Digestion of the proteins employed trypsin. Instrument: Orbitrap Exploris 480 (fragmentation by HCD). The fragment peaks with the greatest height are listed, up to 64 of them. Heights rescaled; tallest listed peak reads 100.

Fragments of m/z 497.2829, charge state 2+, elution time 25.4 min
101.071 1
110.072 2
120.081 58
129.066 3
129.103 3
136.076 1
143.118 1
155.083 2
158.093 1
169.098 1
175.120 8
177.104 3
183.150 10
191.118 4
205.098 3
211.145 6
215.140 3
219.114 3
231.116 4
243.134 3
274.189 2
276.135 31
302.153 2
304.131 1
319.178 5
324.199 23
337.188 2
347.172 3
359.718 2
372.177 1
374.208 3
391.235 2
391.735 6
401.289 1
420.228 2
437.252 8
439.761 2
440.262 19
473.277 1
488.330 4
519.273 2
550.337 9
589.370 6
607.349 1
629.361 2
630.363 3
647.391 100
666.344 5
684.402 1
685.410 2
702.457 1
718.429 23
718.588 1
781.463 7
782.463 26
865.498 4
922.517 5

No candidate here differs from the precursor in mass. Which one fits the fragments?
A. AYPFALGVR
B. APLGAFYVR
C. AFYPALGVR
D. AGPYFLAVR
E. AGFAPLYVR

AGFAPLYVR, candidate E. For the b and y ions, the match counts are 3 for A, 5 for B, 4 for C, 5 for D and 13 for E.

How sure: confident
Interpreted peaks: y1 175.120; y2 274.189; y3 437.252; y4 550.337; y5 647.391; y5²⁺ 324.199; y6 718.429; y6²⁺ 359.718; y7 865.498; y8 922.517; b2 129.066; b3 276.135; b4 347.172; y1-NH3 158.093; y3-NH3 420.228; y5-NH3 630.363; a2 101.071; a4 319.178; internal AP 169.098; internal GF-CO 177.104; internal PL-CO 183.150; internal FA-CO 191.118; internal GF 205.098; internal PL 211.145; internal FA 219.114; internal PLY 374.208; internal PLYV 473.277; imm(F) 120.081; imm(Y) 136.076